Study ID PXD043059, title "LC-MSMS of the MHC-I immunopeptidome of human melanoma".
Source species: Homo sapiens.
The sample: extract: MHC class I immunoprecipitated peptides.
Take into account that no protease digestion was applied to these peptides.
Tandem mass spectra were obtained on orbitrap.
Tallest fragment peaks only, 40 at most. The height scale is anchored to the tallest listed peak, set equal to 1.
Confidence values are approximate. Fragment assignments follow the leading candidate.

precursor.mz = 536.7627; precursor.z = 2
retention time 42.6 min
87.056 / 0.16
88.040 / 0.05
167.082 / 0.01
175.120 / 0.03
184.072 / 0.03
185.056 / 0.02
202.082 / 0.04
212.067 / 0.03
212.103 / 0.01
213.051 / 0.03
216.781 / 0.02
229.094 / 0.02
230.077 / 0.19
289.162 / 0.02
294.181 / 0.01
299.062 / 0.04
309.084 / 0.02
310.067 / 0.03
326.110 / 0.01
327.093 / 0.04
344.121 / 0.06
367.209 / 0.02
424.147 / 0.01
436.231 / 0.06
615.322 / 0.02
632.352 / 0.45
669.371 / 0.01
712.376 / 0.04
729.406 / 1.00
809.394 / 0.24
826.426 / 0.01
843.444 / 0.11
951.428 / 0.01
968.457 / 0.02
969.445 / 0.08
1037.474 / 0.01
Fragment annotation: y_1 +R at 175.120, y_2 +N at 289.162, y_3 +F at 436.231, y_5 +PV at 632.352, y_6 +P at 729.406, y_7 +N at 843.444, b_2 +ND at 230.077, b_3 +N at 344.121, y_5-NH3 at 615.322, y_6-NH3 at 712.376, y_7-NH3 at 826.426, b_2-H2O at 212.067, b_2-NH3 at 213.051, b_3-H2O at 326.110, b_3-NH3 at 327.093, b_4-NH3 at 424.147, a_1 at 87.056, a_2 at 202.082, internal NP at 212.103, internal PPV at 294.181, immonium D at 88.040
Sequence: NDNPPVFNR
ID confidence: confident, 99%
Next best: none found
Mods: none | Error: +1.0 ppm | Share of listed intensity explained: 81% | Bonds covered: 6 of 8 | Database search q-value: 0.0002 | Organism: Homo sapiens | Residues whose order the peaks leave open: N1-D2, P5-V6